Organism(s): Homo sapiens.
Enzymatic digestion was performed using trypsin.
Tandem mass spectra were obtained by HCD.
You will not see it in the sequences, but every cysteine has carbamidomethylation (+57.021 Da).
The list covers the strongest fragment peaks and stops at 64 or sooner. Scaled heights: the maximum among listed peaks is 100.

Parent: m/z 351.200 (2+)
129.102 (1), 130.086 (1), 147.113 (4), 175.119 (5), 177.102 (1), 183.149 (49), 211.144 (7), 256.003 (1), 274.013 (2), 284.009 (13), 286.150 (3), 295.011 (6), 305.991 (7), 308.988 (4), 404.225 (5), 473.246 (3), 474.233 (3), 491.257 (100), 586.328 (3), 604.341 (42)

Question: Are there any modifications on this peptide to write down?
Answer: None.

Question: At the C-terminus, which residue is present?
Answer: Arginine, i.e. R.

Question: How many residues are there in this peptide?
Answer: 6 residues.

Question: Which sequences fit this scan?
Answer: PISTQR - 95%

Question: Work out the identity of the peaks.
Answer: 491.26 y4 | 183.15 a2 | 604.34 y5 | 211.14 b2 | 175.12 y1 | 404.23 y3 | 286.15 y2-NH3 | 474.23 y4-NH3 | 473.25 y4-H2O | 586.33 y5-H2O

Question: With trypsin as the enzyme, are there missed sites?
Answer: There are none.